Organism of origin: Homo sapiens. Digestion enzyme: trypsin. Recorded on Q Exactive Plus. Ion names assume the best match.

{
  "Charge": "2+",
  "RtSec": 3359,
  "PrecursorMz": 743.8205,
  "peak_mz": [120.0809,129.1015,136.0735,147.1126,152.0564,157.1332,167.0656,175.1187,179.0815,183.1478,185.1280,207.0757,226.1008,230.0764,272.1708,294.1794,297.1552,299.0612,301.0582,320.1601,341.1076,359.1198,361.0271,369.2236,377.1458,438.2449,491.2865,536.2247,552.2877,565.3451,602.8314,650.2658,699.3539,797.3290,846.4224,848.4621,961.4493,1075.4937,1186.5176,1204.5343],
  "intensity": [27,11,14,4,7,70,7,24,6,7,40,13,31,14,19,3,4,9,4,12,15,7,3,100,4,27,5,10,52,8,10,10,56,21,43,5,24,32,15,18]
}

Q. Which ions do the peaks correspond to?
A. 175.1187 -> y1; 272.1708 -> y2; 369.2236 -> y3; 536.2247 -> y4; 650.2658 -> y5; 797.3290 -> y6; 185.1280 -> b2; 438.2449 -> y4-H3PO4; 552.2877 -> y5-H3PO4; 699.3539 -> y6-H3PO4; 846.4224 -> y7-H3PO4; 961.4493 -> y8-H3PO4; 1075.4937 -> y9-H3PO4; 1204.5343 -> y10-H3PO4; 157.1332 -> a2; 230.0764 -> internal ND; 341.1076 -> internal END-H2O; 359.1198 -> internal END; 377.1458 -> internal NDF; 120.0809 -> imm(F)

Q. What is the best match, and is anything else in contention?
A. {"ALENDFFNS[+79.9663]PPR": "99%"}

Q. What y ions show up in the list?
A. y1, y2, y3, y4, y5 and y6.

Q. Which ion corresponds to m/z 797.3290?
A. The peak at m/z 797.3290 comes from y6, that is, the last 6 residues (FNSPPR), charge 1+.